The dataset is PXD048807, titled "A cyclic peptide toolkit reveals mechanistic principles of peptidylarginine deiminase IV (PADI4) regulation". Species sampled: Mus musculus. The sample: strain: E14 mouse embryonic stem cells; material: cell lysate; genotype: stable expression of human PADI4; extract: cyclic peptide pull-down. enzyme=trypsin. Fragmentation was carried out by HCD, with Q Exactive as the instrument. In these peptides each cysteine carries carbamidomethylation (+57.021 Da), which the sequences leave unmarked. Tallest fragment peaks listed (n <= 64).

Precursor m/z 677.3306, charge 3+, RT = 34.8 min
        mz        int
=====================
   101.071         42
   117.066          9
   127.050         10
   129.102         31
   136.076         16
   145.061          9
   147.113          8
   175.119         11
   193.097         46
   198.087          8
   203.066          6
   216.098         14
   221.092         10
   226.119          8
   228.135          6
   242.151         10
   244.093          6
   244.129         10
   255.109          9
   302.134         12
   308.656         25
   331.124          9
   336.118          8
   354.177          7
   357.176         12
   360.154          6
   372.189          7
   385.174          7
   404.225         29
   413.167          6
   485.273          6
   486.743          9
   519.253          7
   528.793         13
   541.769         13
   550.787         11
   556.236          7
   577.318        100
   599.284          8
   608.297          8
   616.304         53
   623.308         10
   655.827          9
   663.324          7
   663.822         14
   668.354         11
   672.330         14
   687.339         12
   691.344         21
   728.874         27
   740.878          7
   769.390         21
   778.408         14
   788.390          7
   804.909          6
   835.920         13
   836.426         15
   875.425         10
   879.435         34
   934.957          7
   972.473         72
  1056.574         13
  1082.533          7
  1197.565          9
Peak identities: Q immonium (101.071) | a2 (117.066) | b2-H2O (127.050) | b2 (145.061) | y1 (175.119) | int(SQ-H2O) (198.087) | int(SD) (203.066) | int(SQ) (216.098) | int(LQ) (242.151) | int(QD) (244.093) | int(DK) (244.129) | b3-H2O (255.109) | int(SDV) (302.134) | y6++ (308.656) | int(QSD) (331.124) | int(LQD) (357.176) | b4 (360.154) | int(QDK) (372.189) | int(TAPD) (385.174) | y4 (404.225) | int(LQDK) (485.273) | y10++ (486.743) | y5 (519.253) | y11++ (550.787) | b6-H2O (556.236) | y6-NH3 (599.284) | y12++ (608.297) | y6 (616.304) | b13-H2O++ (663.324) | b13++ (672.330) | y14++ (728.874) | y15++ (778.408) | y8 (788.390) | y16++ (835.920) | y16++ 13C (836.426) | y9 (875.425) | y17++ (879.435) | y18-NH3++ (934.957) | y10 (972.473)
ID: GSQSDVLQDKPSTAPDAASR (99%)
Mods: none
Error: -0.6 ppm
Matched intensity: 58%
Backbone bonds with an ion: 15 of 19
From protein: G2 and S phase-expressed protein 1 (Gtse1, Q8R080)
Precursor neutral mass: 2028.970 Da
Order not fixed by the main ion series: G1-S2, L7-Q8, A17-S19